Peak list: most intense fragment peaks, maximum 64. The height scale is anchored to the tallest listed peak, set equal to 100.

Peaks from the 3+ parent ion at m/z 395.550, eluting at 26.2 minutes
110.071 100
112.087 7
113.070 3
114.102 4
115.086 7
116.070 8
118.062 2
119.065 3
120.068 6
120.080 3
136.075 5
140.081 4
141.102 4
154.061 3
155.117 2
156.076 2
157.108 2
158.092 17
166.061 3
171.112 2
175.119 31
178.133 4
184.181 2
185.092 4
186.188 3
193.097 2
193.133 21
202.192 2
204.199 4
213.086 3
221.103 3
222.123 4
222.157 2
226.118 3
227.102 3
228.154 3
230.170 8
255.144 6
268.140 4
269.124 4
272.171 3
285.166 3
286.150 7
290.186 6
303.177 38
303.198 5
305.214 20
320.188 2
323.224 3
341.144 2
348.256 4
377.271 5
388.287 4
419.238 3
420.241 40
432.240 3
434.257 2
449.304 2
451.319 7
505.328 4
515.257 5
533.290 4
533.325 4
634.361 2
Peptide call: [+304.2071]-DLHPDQR - 95%
Mods: a TMTpro tag on the N-terminus
Bonds covered: 5 of 6
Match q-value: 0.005
Order taken from the database: P4-D5
What each peak is:
- 110.071: imm H
- 112.087: imm R-NH3
- 157.108: y1-H2O
- 158.092: y1-NH3
- 175.119: y1
- 185.092: PD-CO internal
- 213.086: PD internal
- 285.166: y2-H2O
- 286.150: y2-NH3
- 303.177: y2
- 305.214: cleaved tag
- 341.144: PDQ internal
- 420.241: b1
- 505.328: a2
- 515.257: y4
- 533.325: b2

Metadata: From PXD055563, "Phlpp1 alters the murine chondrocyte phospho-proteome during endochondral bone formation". The sample was obtained from Mus musculus. Experimental condition: material: chondrocytes; extract: total protein (unenriched); fraction: 02. The peptides come from proteins digested with trypsin. Spectra were acquired on Orbitrap Fusion Lumos.